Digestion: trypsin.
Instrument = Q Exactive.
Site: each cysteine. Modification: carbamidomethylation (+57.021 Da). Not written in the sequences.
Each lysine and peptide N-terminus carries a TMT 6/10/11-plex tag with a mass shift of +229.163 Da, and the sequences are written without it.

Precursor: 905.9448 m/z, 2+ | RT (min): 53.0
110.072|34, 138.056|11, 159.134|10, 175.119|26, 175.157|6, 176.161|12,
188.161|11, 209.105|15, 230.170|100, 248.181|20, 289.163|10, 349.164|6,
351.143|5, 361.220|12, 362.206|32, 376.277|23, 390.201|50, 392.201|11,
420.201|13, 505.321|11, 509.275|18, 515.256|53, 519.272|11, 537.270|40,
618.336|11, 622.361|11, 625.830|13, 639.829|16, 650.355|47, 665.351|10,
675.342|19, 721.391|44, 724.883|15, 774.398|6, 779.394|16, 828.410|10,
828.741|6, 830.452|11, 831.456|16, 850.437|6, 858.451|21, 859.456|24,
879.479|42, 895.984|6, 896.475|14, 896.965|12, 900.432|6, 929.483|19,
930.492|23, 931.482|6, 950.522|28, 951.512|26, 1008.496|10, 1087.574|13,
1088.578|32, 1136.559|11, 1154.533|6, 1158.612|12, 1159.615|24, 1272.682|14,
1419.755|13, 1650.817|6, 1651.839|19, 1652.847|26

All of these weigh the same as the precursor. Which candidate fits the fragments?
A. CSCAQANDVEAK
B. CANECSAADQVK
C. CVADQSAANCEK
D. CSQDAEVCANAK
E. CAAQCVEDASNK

C, peptide CVADQSAANCEK. Matches among the b and y ions: 2 for A, 2 for B, 9 for C, 2 for D and 2 for E.

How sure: 99%
Identified fragments:
tag ion 230.17
b1 390.20
a1 362.21
y1 376.28
b4 675.34
y4 779.39
y2 505.32
y8 1136.56
y3 665.35
y7 1008.50
y5 850.44